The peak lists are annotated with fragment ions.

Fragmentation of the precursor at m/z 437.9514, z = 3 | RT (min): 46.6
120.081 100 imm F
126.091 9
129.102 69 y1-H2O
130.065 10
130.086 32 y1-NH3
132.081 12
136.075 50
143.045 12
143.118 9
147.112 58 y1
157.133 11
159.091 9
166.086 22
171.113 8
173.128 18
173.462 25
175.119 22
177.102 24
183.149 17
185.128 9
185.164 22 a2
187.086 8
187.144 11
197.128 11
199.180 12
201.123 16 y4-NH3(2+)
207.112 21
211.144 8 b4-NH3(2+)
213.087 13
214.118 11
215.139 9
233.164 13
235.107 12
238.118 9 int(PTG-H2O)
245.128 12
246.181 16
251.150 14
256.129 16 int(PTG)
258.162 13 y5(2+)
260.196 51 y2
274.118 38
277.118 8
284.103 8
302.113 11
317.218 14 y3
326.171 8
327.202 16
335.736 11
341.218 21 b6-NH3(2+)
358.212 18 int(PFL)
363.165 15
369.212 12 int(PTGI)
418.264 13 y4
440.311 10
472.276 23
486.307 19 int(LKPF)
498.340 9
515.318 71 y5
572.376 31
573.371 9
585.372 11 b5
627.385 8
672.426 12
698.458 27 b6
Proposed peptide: VLKPFLVPTGIK (99%)
Calculated monoisotopic mass: 1310.8326 Da
Precursor mass error: -0.2 ppm
Cleavages seen: 7 of 11
Neutral mass: 1310.832 Da
Order taken from the database: V1-F5

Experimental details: The protease used was trypsin. Recorded with HCD fragmentation (instrument: Orbitrap Fusion).